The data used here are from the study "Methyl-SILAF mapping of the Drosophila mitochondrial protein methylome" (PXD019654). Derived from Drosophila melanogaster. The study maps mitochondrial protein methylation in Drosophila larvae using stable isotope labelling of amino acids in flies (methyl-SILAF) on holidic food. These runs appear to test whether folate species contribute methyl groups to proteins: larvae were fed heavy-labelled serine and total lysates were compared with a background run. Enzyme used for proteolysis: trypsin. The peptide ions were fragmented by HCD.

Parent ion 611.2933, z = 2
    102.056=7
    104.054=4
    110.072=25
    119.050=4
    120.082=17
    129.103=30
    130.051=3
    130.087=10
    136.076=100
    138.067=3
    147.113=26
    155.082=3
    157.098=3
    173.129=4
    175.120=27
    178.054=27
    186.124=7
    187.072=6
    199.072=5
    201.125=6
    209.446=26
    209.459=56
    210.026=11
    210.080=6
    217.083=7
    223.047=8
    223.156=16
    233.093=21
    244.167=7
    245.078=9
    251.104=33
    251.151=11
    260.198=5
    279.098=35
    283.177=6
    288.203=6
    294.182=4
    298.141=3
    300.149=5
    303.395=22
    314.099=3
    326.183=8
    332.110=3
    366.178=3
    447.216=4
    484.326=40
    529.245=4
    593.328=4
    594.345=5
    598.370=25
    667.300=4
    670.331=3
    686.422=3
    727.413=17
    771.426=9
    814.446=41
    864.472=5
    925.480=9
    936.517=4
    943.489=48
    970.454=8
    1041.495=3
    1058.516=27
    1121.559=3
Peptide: YDESENPVIR
ID confidence: very high
Chemical formula: C52H80N14O20; Monoisotopic mass: 1220.5673 Da; Mass error: +3.9 ppm; Intensity explained: 50%; Bonds covered: 8 of 9; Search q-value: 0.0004; Precursor neutral mass: 1220.572 Da; Residues the ladder does not order: P7-V8
Assignments: 102.056 immonium E, 136.076 immonium Y, 175.120 y1, 199.072 internal-ES-H2O, 217.083 internal-ES, 245.078 internal-DE, 251.104 a2, 279.098 b2, 288.203 y2, 314.099 internal-DES-H2O, 332.110 internal-DES, 484.326 y4, 598.370 y5, 727.413 y6, 814.446 y7, 925.480 y8-H2O, 943.489 y8, 1041.495 y9-NH3, 1058.516 y9